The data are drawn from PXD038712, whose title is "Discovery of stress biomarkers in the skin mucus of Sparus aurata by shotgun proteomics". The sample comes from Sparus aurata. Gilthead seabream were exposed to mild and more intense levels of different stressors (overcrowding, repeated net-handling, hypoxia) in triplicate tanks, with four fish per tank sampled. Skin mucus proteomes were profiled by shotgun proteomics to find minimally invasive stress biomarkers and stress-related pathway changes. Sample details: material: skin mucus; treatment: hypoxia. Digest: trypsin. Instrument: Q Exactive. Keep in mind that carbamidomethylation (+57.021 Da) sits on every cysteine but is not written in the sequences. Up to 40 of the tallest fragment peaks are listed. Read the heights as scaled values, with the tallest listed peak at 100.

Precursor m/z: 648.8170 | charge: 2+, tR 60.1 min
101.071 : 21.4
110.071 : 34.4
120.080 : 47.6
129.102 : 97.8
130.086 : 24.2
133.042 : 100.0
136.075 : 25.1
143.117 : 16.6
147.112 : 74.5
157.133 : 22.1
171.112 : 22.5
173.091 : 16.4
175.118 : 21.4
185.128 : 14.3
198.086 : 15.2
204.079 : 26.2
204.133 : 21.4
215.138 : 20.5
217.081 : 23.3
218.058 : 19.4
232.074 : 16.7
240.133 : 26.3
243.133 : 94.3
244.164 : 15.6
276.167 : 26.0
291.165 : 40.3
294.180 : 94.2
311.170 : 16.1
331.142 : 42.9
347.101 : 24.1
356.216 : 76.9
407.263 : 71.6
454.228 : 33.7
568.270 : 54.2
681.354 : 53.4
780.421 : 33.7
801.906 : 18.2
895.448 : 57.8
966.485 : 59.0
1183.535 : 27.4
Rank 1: LGCADVINYSGK, probability 99%
Bond coverage: 11 of 11 | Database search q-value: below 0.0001 | From protein: Thioredoxin domain-containing protein 9 (TXNDC9, A0A671XRU4) | Position in protein: 174-185 | Precursor neutral mass: 1295.619 Da | Stretches of unproven order: none
Identified fragments:
101.071 : 21.4 <none>
110.071 : 34.4 <none>
120.080 : 47.6 <none>
129.102 : 97.8 <y1-H2O>
130.086 : 24.2 <y1-NH3>
133.042 : 100.0 <Imm-C(cam)>
136.075 : 25.1 <Imm-Y>
143.117 : 16.6 <a2>
147.112 : 74.5 <y1>
157.133 : 22.1 <none>
171.112 : 22.5 <b2>
173.091 : 16.4 <none>
175.118 : 21.4 <none>
185.128 : 14.3 <none>
198.086 : 15.2 <none>
204.079 : 26.2 <none>
204.133 : 21.4 <y2>
215.138 : 20.5 <none>
217.081 : 23.3 <none>
218.058 : 19.4 <none>
232.074 : 16.7 <none>
240.133 : 26.3 <none>
243.133 : 94.3 <none>
244.164 : 15.6 <none>
276.167 : 26.0 <none>
291.165 : 40.3 <y3>
294.180 : 94.2 <none>
311.170 : 16.1 <none>
331.142 : 42.9 <b3>
347.101 : 24.1 <int. CAD>
356.216 : 76.9 <none>
407.263 : 71.6 <none>
454.228 : 33.7 <y4>
568.270 : 54.2 <y5>
681.354 : 53.4 <y6>
780.421 : 33.7 <y7>
801.906 : 18.2 <none>
895.448 : 57.8 <y8>
966.485 : 59.0 <y9>
1183.535 : 27.4 <y11>